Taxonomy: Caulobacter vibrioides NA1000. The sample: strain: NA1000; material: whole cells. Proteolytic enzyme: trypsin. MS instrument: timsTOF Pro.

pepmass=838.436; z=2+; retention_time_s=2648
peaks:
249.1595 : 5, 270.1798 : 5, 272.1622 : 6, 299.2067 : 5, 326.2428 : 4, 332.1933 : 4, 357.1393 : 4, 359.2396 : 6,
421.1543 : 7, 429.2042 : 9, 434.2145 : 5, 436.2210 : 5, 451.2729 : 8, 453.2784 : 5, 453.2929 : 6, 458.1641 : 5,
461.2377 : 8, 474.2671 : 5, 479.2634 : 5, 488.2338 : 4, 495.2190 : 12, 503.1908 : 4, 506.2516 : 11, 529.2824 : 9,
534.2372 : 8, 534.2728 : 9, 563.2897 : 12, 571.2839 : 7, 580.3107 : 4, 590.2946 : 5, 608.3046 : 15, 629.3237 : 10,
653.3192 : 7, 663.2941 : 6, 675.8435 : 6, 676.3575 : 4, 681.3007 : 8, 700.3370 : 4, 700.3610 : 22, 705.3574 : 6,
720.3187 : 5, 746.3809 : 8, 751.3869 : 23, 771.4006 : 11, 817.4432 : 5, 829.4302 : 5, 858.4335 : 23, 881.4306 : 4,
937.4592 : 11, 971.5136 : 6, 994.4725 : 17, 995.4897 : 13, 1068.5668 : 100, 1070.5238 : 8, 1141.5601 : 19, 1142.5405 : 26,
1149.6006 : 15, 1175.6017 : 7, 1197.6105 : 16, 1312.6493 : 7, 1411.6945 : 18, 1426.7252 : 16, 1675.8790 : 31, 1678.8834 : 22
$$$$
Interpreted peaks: 359.2396 y3, 474.2671 y4, 700.3610 y6, 771.4006 y7, 858.4335 y8, 971.5136 y9, 1068.5668 y10, 1197.6105 y11, 746.3809 y13^2+, 332.1933 b3, 479.2634 b4, 608.3046 b5, 705.3574 b6, 590.2946 b5-H2O, 451.2729 a4, 580.3107 a5, 829.4302 parent-H2O^2+, 272.1622 internal ISA
Likeliest peptide: LAFFEPISAPEDLAR
Chance of being right: 99%
Next best: none close
Modified residues: none; Formula: C78H118N18O23; Matched intensity: 37%; Cleavages seen: 10 of 14; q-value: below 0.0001
Probable second peptide in the scan: MMTGLFGGEGFIMQR (2+), giving 421.1543 b4, 434.2145 y3, 534.2372 b5, 751.3869 y6, 937.4592 y8, 994.4725 y9